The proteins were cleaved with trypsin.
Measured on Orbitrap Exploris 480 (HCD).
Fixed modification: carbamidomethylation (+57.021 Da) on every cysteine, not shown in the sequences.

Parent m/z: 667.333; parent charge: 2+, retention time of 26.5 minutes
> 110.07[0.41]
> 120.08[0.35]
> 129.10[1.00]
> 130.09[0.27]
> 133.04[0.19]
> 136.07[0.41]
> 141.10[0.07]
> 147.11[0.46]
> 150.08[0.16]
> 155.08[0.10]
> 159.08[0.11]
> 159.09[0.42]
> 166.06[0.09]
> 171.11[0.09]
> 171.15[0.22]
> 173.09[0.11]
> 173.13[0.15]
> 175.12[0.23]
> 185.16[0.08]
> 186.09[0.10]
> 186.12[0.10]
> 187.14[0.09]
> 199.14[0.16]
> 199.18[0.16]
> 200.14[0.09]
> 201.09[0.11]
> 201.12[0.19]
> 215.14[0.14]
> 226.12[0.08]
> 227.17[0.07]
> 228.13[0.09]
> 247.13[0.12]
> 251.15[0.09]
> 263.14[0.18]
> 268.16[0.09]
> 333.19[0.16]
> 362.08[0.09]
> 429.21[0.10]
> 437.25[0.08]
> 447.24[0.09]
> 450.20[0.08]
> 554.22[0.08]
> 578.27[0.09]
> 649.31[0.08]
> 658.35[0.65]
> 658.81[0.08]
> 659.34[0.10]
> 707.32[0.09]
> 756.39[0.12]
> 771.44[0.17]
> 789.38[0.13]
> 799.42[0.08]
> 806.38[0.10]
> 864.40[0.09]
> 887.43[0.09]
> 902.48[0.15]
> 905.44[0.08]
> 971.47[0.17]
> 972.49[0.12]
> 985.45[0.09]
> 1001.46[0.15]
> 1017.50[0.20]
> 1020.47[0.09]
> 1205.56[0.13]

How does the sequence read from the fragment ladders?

The uncharged mass of the precursor at m/z 667.333 (2+) is 1332.651 Da.

Reading from the C-terminal end, the y series starts at water plus a proton (19.018):
y1 147.11: +128.09 = K
y2 333.19: +186.08 = W
y3 447.24: +114.05 = N
y4 578.27: +131.03 = M
y5 707.32: +129.05 = E
y6 806.38: +99.06 = V
y7 905.44: +99.06 = V
y8 1020.47: +115.03 = D
y10 1205.56: +185.09 = a gap, perhaps A + N, or G + Q
Going from the last y ion to the whole peptide (MH+): 128.10 = K

The b ladder begins at 1.007 (a proton) and is read from the N-terminus:
b2 186.12: +185.11 = a gap, perhaps G + K
b4 429.21: +243.09 = a gap, perhaps D + Q, or E + N, or G + W
b(n) 756.39: +327.18 = an unresolved gap
b(n) 887.43: +131.04 = M
b(n) 1001.46: +114.03 = N
Last b -> MH+ - H2O (whole peptide): 314.19 = a gap, perhaps K + W

Between the cleavages of b 186.12 and y 1205.56, by the precursor mass: 57.01 = G
Between the cleavages of b 186.12 and y 1020.47, by the precursor mass: 128.08 = Q

KGQDVVEMNWK, calculated mass 1332.650 Da, is the peptide that was matched.

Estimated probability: 99%
Explained peaks: 129.10 [y1-H2O]; 130.09 [y1-NH3]; 147.11 [y1]; 159.09 [Imm-W]; 186.12 [b2]; 333.19 [y2]; 429.21 [b4]; 447.24 [y3]; 578.27 [y4]; 658.81 [precursor-NH3^2+]; 707.32 [y5]; 756.39 [b7]; 806.38 [y6]; 887.43 [b8]; 905.44 [y7]; 1001.46 [b9]; 1020.47 [y8]; 1205.56 [y10]